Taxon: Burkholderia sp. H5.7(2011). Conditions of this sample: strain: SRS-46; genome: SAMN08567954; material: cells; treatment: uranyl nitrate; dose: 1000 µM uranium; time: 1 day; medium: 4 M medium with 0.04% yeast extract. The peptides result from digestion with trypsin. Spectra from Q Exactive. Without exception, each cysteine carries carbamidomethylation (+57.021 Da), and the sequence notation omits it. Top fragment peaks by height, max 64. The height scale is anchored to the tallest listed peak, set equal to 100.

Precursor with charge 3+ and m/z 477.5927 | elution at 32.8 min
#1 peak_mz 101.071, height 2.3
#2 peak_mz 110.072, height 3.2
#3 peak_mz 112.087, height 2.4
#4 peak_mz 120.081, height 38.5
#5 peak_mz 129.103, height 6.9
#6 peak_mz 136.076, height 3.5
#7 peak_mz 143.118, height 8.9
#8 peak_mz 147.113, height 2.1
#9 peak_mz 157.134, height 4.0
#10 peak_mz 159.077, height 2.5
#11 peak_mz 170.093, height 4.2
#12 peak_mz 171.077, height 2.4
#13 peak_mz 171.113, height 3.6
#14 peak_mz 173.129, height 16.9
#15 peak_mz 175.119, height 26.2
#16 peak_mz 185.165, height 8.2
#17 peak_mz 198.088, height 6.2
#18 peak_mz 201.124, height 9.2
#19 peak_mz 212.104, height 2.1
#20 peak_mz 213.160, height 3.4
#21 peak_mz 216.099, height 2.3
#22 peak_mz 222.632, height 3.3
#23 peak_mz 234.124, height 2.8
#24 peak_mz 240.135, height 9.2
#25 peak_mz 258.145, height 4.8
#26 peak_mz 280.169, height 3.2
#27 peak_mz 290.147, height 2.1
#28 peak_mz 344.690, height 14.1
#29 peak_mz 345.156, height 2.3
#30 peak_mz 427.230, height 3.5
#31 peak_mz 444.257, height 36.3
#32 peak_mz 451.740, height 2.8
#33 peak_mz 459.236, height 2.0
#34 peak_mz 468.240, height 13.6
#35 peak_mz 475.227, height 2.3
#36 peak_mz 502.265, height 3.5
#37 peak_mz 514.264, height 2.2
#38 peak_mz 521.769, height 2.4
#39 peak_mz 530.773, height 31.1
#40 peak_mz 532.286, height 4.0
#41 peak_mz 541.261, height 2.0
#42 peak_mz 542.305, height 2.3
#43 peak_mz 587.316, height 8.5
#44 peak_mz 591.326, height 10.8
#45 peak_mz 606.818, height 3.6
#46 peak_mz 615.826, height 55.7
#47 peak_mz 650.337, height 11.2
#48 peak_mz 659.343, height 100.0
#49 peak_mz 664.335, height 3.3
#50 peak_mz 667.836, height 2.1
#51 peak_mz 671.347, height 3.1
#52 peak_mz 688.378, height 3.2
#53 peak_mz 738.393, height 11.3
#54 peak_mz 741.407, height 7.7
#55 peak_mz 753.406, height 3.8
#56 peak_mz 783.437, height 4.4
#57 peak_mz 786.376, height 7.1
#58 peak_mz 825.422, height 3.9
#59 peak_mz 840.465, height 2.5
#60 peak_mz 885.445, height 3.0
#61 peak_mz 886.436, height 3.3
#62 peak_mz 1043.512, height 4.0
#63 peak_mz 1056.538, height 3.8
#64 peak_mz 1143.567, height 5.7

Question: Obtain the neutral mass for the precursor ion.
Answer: Using (m/z − 1.00728) × 3, the mass is 1429.756 Da.

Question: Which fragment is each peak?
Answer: y1 (175.119), y2 (290.147), y4++ (280.169), y5 (688.378), y5++ (344.690), y7++ (451.740), y8++ (502.265), y9++ (530.773), y10++ (587.316), y11++ (615.826), y12++ (659.343), b2 (201.124), b3 (258.145), y4-NH3 (542.305), y5-NH3 (671.347), y6-NH3 (786.376), y7-NH3 (885.445), y9-NH3 (1043.512), y9-H2O++ (521.769), y11-H2O++ (606.818), y12-H2O++ (650.337), b3-H2O (240.135), a2 (173.129), int(GL-CO) (143.118), int(GT) (159.077), int(GL) (171.113), int(DEIR) (514.264), imm R-NH3 (112.087)

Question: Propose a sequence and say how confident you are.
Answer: ISGLGTVDEIRDR
Reliability: almost certain, 99%
Not ruled out: none found

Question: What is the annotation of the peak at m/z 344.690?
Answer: m/z 344.690 is identified as y5++, representing the last 5 residues (EIRDR), charge 2+.

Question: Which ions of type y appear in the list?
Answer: y1, y2, y4, y5, y7, y8, y9, y10, y11 and y12.

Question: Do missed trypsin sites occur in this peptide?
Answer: The enzyme failed to cut after R11, giving a count of 1.

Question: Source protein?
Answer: Adenylate kinase (adk, A0AB73FY15, Burkholderia ubonensis), residues 202 to 214.